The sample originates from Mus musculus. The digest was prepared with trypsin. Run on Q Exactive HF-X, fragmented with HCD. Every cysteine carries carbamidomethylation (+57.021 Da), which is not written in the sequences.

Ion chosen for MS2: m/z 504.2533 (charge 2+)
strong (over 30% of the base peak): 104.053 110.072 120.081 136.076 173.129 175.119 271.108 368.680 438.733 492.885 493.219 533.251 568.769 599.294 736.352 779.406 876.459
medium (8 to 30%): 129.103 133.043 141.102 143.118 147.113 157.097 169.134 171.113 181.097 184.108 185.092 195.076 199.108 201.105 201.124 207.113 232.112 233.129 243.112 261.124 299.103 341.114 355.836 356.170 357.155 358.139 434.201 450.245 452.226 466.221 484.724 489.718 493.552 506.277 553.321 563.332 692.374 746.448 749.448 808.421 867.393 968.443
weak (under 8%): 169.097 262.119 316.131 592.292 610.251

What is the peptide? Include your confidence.
MPSELFQR - high

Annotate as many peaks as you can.
104.05  imm. M
120.08  imm. F
175.12  y1
201.11  a2
316.13  b3
438.73  y7^2
450.25  y3
563.33  y4
692.37  y5
779.41  y6
876.46  y7
Looks chimeric with: NPYAPTMHFNYR, charge 3, m/z 504.24; its peaks: y3 452.23, y4 599.29, y5 736.35, y6 867.39, y7 968.44